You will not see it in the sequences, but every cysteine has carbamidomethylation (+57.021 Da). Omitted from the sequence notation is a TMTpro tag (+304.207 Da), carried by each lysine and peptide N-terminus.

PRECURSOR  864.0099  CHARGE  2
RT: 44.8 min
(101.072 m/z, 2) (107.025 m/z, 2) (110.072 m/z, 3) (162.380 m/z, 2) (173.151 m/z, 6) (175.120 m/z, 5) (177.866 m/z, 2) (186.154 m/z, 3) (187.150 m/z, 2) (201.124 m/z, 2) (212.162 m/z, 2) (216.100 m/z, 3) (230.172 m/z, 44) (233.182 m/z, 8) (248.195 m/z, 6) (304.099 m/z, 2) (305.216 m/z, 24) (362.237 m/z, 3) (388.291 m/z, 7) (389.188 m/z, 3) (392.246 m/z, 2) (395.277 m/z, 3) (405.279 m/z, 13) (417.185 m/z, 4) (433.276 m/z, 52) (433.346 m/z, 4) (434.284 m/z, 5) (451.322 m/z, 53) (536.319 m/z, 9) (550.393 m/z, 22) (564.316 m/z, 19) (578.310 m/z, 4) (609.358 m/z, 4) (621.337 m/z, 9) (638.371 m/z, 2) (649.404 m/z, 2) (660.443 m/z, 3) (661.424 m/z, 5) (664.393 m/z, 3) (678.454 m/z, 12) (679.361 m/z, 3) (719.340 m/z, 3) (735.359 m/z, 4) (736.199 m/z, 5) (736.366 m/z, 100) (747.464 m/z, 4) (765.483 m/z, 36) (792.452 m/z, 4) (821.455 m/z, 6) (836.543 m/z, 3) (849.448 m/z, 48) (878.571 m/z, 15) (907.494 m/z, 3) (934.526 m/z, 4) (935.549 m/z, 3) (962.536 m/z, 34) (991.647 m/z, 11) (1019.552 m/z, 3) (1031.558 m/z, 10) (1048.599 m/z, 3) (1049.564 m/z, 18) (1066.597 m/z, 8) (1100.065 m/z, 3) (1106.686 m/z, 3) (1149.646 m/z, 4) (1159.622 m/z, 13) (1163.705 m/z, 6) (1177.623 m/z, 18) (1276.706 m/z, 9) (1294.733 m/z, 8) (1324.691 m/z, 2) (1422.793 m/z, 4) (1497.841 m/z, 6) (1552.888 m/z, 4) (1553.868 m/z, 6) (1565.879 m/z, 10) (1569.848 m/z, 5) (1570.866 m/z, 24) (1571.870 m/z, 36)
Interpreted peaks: 451.322 = y1+ | 550.393 = y2+ | 678.454 = y3+ | 765.483 = y4+ | 878.571 = y5+ | 991.647 = y6+ | 1106.686 = y7+ | 1163.705 = y8+ | 1294.733 = y9+ | 433.276 = b1+ | 564.316 = b2+ | 621.337 = b3+ | 736.366 = b4+ | 849.448 = b5+ | 962.536 = b6+ | 1049.564 = b7+ | 1177.623 = b8+ | 1276.706 = b9+ | 660.443 = y3-H2O+ | 661.424 = y3-NH3+ | 747.464 = y4-H2O+ | 719.340 = b4-NH3+ | 1031.558 = b7-H2O+ | 1159.622 = b8-H2O+ | 405.279 = a1+ | 536.319 = a2+ | 821.455 = a5+ | 201.124 = int LS | 216.100 = int SQ | 304.099 = int MGD | 417.185 = int MGDI | 101.072 = imm. Q | 305.216 = tag ion
Best candidate: QMGDILSQVK, probability 99%
Mods: only the fixed ones; Elemental formula: C63[13C]14H133N15[15N]4O22S; Monoisotopic mass: 1725.9944 Da; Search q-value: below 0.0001; Protein: Protein unc-13 homolog A (Unc13a, Q4KUS2); Protein positions: 1327-1336; Stretches of unproven order: none

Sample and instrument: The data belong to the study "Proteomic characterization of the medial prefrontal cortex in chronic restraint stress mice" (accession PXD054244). organism=Mus musculus. The sample: material: medial prefrontal cortex. Protein digestion was performed with trypsin. Instrument of acquisition: Orbitrap Fusion Lumos.